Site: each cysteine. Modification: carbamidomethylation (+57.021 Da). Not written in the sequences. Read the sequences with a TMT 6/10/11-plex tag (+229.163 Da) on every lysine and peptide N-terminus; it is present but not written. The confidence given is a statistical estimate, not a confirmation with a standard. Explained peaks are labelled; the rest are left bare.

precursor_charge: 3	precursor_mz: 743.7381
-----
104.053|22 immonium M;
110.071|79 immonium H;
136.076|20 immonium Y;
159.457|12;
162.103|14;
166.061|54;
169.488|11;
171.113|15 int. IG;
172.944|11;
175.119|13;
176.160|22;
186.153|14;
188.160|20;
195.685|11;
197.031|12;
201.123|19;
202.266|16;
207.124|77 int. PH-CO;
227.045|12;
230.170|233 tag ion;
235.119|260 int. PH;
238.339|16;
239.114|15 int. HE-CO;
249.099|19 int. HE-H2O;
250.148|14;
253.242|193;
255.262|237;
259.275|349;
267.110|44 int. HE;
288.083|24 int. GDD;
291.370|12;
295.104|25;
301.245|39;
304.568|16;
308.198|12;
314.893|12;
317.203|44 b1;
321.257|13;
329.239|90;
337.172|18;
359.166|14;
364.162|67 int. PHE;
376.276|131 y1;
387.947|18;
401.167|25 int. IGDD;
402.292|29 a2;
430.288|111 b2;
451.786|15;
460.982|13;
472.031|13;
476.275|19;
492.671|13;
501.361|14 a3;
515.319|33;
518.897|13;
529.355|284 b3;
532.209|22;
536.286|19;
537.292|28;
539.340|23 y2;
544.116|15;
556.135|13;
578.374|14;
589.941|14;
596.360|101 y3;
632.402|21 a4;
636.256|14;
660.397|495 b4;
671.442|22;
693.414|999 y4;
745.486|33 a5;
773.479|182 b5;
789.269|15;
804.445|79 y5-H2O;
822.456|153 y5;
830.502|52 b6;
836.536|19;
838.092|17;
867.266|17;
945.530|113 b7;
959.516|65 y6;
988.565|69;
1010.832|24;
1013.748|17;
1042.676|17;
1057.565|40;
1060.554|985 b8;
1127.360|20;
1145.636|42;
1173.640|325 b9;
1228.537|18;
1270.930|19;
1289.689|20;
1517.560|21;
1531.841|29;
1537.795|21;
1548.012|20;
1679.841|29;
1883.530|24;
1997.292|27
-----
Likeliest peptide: SLVMIGDDLPHEPGYK
Probability correct: 0.99
Other possibilities: none close
Error: +0.4 ppm | Backbone bonds with an ion: 15 of 15 | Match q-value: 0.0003 | Source protein: VWFA domain-containing protein (MGAL_10B022924, A0A8B6HIP6) | Location: 292-307 | Precursor neutral mass: 2228.192 Da

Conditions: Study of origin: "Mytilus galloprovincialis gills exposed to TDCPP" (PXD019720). Sample origin: Mytilus galloprovincialis. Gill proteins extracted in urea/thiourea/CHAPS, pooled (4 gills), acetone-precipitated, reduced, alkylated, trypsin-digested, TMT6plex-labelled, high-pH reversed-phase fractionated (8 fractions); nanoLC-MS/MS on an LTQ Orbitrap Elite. The sample: run type: fraction series; material: gills; mixed conditions: control, solvent control (acetone) and TDCPP 10 µg/L at 7 and 28 days; extract: high pH reversed-phase peptide fraction; fraction: fraction 4. Enzyme used for proteolysis: trypsin. Source instrument: LTQ Orbitrap Elite.